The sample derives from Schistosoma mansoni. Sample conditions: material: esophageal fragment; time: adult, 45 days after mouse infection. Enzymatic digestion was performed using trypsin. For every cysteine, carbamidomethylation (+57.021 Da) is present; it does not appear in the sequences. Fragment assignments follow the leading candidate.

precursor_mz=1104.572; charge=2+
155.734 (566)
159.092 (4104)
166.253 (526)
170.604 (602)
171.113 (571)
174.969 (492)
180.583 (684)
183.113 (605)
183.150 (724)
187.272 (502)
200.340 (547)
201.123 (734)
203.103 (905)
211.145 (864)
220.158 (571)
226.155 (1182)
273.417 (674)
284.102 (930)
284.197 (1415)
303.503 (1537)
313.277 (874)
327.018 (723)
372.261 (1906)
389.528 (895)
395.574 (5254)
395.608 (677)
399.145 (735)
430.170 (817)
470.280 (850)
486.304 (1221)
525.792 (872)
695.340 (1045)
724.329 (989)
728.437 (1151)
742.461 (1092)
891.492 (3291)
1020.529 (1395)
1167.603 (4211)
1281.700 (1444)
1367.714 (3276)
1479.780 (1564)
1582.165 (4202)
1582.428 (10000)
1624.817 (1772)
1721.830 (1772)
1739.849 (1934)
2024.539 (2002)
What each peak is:
  1167.60 y9
  159.09 imm(W)
  891.49 y7
  1367.71 y11
  372.26 y3
  1624.82 y13
  1721.83 y14-NH3
  284.20 b3
  1020.53 y8
  486.30 y4
  728.44 y6
  470.28 b4
  430.17 int WNE
  171.11 b2
Match: GIIWNEQSLFEYLENPKK, 0.99
Modified residues: none
Elemental formula: C103H154N24O30
Calculated mass: 2207.1263 Da
Share of listed intensity explained: 37%
Bonds covered: 11 of 17
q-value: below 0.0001
Observed mass: 2207.129 Da
Order not shown by the fragments: G1-I2, E6-Q7, S8-L9, L13-E14, P16-K18